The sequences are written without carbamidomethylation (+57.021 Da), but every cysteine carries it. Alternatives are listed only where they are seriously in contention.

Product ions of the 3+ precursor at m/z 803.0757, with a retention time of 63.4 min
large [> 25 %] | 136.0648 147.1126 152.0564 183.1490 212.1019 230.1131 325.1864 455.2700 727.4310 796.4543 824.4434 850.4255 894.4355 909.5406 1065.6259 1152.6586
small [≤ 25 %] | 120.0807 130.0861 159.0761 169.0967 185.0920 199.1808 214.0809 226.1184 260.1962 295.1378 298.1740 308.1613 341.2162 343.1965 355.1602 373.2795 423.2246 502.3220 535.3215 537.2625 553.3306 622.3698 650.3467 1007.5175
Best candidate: QTLPISGSQTGSSGVIS(ph)PQELLK
Assignment confidence: 0.99
Not ruled out: none in contention
Formula: C100H172N27O39P
Monoisotopic mass: 2406.2043 Da
Matched intensity: 70%
Bonds covered: 10 of 22
Protein: mRNA-decapping enzyme 1B (DCP1B, Q8IZD4)
Organism: Homo sapiens
Precursor neutral mass: 2406.205 Da
Peak annotations: 130.0861 -> y1-NH3 | 147.1126 -> y1 | 159.0761 -> internal-TG | 212.1019 -> b2-H2O | 226.1184 -> internal-PQ | 230.1131 -> b2 | 260.1962 -> y2 | 298.1740 -> internal-PIS | 325.1864 -> b3-H2O | 343.1965 -> b3 | 355.1602 -> internal-PQE | 373.2795 -> y3 | 423.2246 -> b4-NH3 | 455.2700 -> y8-H3PO4(2+) | 502.3220 -> y4 | 535.3215 -> b5-H2O | 553.3306 -> b5 | 727.4310 -> y6 | 796.4543 -> y7-H3PO4 | 894.4355 -> y7 | 909.5406 -> y8-H3PO4 | 1007.5175 -> y8 | 1065.6259 -> y10-H3PO4 | 1152.6586 -> y11-H3PO4

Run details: Taxonomy: Homo sapiens. The protease here was trypsin. Instrument of acquisition: Q Exactive Plus.